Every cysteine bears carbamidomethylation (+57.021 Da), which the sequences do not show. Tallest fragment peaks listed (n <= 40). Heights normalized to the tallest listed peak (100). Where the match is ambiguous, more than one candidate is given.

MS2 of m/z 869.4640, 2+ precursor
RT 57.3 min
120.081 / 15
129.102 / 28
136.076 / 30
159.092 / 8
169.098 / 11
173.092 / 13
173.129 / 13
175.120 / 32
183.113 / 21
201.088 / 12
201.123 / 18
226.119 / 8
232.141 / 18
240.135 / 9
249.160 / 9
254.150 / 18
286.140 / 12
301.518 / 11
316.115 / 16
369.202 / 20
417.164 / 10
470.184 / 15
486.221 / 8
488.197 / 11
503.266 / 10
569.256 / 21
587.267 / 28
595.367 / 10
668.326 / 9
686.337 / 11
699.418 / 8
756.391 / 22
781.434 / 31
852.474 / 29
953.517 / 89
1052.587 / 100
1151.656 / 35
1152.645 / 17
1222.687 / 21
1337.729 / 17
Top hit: VTAEDAVVTAGELLHGR
Match probability: 99%
PTMs: none; Chemical formula: C74H124N22O26; Calculated mass: 1736.9057 Da; Intensity explained: 73%; Neutral mass: 1736.913 Da
Ion assignments:
1052.59	y_10
953.52	y_9
1151.66	y_11
175.12	y_1
781.43	y_7
852.47	y_8
587.27	b_6
183.11	b_2-H2O
1222.69	y_12
569.26	b_6-H2O
369.20	y_3
201.12	b_2
232.14	y_2
254.15	b_3-H2O
1337.73	y_13
316.12	AED internal
173.13	a_2
173.09	TA internal
201.09	AE internal
286.14	DAV internal
686.34	b_7
595.37	y_5
417.16	TAED internal
668.33	b_7-H2O

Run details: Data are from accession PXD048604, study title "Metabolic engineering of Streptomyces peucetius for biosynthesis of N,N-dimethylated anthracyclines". The sample was prepared from Streptomyces peucetius subsp. caesius. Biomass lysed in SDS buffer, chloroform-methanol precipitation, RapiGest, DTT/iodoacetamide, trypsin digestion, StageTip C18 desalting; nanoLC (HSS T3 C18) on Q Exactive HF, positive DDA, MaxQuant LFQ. Digestion of the proteins employed trypsin. Which instrument and fragmentation? Q Exactive HF and HCD.